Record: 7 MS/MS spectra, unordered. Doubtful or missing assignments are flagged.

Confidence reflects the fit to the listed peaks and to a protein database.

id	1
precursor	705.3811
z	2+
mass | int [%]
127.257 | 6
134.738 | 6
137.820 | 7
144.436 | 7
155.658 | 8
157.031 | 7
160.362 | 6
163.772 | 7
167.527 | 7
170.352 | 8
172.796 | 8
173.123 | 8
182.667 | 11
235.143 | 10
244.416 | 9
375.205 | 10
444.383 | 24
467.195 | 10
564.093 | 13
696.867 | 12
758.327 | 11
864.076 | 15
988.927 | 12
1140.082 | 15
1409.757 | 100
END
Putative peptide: unassigned

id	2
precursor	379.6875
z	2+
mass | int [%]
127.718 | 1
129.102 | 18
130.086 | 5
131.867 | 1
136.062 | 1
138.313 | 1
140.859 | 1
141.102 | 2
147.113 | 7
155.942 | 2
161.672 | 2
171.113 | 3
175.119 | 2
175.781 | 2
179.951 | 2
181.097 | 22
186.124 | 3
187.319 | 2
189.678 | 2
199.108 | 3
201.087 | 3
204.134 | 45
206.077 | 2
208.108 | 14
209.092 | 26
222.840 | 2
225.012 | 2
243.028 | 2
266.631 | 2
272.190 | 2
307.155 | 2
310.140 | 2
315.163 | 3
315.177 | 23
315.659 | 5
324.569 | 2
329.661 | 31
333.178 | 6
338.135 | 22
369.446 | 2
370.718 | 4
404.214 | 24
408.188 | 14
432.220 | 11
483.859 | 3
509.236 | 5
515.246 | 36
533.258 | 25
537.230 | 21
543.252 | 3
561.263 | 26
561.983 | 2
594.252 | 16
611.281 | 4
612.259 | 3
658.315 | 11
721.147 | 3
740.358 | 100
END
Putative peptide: QPEAEGK (98%)
Modifications: none; Share of listed intensity explained: 50%; Backbone bonds with an ion: 6 of 6; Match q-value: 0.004; Order not fixed by the main ion series: none
Identified fragments: {"y1": 147.113, "y2": 204.134, "y3": 333.178, "y4": 404.214, "y5": 533.258, "y6(2+)": 315.659, "b6": 612.259, "y1-H2O": 129.102, "y1-NH3": 130.086, "y2-H2O": 186.124, "y3-H2O": 315.163, "y5-H2O": 515.246, "b2-H2O": 208.108, "b2-NH3": 209.092, "b3-NH3": 338.135, "b4-H2O": 408.188, "b5-H2O": 537.230, "b6-H2O": 594.252, "internal EA": 201.087}

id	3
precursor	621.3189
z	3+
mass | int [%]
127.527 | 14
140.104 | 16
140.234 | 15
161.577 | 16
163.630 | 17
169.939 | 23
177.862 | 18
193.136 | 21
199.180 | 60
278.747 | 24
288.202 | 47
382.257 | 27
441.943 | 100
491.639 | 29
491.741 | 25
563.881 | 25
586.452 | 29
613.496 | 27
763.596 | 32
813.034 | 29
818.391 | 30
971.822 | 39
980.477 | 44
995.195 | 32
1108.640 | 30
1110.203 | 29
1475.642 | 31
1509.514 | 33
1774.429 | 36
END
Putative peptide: unassigned

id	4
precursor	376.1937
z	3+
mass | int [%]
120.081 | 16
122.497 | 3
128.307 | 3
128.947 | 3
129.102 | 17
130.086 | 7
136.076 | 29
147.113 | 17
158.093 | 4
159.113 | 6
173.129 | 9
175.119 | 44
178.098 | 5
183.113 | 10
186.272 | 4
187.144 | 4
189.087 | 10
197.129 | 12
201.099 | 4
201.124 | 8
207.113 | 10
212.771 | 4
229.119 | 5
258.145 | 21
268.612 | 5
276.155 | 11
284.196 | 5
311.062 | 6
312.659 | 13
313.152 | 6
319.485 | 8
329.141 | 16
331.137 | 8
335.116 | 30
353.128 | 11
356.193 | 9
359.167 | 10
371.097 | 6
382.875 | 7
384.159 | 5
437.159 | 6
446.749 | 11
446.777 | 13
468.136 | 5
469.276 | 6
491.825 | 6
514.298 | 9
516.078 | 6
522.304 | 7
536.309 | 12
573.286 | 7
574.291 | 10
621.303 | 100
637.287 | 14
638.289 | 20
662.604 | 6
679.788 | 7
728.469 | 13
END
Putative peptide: not identified

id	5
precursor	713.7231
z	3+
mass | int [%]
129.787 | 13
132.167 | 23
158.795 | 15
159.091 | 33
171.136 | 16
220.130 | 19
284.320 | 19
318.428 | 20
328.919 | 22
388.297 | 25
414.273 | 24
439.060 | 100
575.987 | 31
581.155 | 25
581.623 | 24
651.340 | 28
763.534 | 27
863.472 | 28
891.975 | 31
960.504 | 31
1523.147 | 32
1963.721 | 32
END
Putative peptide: AVWGPLNQTIVSGGEDKVIR (60%)
Identified fragments: {"y9": 960.504, "y16(2+)": 863.472, "y17(2+)": 891.975, "imm W": 159.091}

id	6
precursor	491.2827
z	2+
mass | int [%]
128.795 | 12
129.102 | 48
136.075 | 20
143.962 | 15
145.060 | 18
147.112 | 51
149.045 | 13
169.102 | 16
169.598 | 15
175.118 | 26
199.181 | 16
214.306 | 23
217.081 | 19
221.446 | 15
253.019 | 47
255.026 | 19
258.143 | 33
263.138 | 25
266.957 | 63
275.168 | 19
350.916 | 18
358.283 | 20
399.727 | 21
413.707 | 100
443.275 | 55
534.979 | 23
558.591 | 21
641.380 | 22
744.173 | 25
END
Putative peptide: not identified

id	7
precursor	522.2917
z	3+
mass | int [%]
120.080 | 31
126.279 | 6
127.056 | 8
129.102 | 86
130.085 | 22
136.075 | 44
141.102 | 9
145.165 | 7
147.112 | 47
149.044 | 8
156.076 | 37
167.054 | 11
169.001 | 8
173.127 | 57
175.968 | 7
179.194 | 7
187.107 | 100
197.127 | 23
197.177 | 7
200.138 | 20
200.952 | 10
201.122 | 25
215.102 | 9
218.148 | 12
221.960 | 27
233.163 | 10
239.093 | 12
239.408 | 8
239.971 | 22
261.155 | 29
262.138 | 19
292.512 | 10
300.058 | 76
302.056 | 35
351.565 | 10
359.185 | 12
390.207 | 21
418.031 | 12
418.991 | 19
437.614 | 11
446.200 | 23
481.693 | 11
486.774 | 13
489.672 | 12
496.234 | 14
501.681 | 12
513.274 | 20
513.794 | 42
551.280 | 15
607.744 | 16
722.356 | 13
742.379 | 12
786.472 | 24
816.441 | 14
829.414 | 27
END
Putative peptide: unknown

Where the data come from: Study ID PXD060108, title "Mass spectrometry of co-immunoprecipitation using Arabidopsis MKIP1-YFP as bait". Taxonomy: Arabidopsis thaliana. Soluble leaf proteins immunoprecipitated with anti-YFP µMACS beads; TCA precipitation, microwave trypsin digestion, optional Phoenix cleanup; nanoAcquity C18 90-min gradient, Q Exactive DDA top12 HCD; MaxQuant. Proteins were digested with trypsin. Instrument = Q Exactive. Fragment peaks have been charge-reduced to 1+ wherever their charge could be determined.